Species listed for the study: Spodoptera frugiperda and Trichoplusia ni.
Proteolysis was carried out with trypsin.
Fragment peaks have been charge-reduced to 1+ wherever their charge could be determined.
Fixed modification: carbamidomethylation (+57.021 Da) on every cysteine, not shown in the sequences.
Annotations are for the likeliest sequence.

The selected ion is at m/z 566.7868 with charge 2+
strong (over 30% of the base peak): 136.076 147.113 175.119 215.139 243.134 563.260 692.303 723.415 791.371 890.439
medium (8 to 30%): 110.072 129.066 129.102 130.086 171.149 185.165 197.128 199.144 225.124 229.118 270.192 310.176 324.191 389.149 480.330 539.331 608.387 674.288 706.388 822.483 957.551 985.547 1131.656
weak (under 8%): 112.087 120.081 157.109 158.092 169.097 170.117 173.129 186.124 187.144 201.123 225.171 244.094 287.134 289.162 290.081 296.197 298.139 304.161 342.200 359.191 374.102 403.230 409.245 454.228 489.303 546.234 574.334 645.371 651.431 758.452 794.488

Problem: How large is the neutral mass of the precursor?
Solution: 1131.559 Da. Working: subtract the proton mass 1.00728 from the m/z, then multiply by 2.

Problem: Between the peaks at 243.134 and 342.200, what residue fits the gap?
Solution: The two peaks differ by 99.066; this matches valine (V), residue mass 99.068.

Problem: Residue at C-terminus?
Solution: Arginine (R)

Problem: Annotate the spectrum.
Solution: 175.119 is y1, 304.161 is y2, 403.230 is y3, 563.260 is y4, 692.303 is y5, 791.371 is y6, 890.439 is y7, 243.134 is b2, 342.200 is b3, 157.109 is y1-H2O, 158.092 is y1-NH3, 287.134 is y2-NH3, 546.234 is y4-NH3, 674.288 is y5-H2O, 225.124 is b2-H2O, 324.191 is b3-H2O, 215.139 is a2, 171.149 is internal-VV-CO, 199.144 is internal-VV, 201.123 is internal-VE-CO, 229.118 is internal-VE, 290.081 is internal-EC, 389.149 is internal-VEC, 112.087 is Imm-R-NH3

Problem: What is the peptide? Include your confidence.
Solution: EIVVECVER
Confidence: 99%
Other candidates: -

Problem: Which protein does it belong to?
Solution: Muscle-specific protein 300 kDa isoform X1 (LOC118265080, A0A9R0F4L3, Spodoptera frugiperda), residues 8164 to 8172 (shared; other genes: 1).